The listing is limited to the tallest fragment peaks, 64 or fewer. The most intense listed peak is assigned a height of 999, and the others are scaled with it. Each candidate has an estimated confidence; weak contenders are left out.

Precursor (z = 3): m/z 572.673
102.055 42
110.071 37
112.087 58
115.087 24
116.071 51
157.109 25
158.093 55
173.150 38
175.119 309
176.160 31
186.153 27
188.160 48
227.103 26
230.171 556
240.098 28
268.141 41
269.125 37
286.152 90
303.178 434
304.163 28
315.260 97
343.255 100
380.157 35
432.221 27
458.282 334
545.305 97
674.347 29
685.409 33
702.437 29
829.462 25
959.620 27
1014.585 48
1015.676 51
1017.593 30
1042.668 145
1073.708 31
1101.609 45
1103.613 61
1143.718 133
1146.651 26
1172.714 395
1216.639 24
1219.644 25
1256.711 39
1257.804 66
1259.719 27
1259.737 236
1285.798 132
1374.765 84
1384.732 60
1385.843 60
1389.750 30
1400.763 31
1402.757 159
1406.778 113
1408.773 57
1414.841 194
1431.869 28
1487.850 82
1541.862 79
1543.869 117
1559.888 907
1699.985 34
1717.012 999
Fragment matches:
y1 +R 175.119
y2 +Q 303.178
y3 +E 432.221
y4 +I 545.305
y5 +E 674.347
b1 +[+229.1629]-I 343.255
b2 +D 458.282
b4 +IN 685.409
b5 +K[+229.1629] 1042.668
y1-H2O 157.109
y1-NH3 158.093
y2-NH3 286.152
y6-NH3 1014.585
a1 315.260
immonium E 102.055
immonium R-NH3 112.087
cleaved tag 230.171
Candidate sequences:
#1 [+229.1629]-IDINK[+229.1629]EIEQR 99%
Chemical formula: C69[13C]8H132N18[15N]2O23; Monoisotopic mass: 1714.9983 Da; Backbone bonds with an ion: 8 of 9; Species: Homo sapiens; Measured neutral mass: 1714.997 Da

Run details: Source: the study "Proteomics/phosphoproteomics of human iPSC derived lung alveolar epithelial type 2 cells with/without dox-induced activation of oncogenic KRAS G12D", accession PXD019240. Organism: Homo sapiens. Conditions of this sample: strain: iPSC line with NKX2-1 GFP and SFTPC tdTomato reporters; material: iPSC-derived alveolar epithelial type 2 cells; genotype: doxycycline-inducible KRAS G12D in AAVS1; extract: whole proteome; tmt mix: doxycycline vs vehicle. Peptides were generated by digestion with trypsin. Spectrometer: Q Exactive HF-X. Fragments with a clear isotope pattern were recalculated as singly charged ions.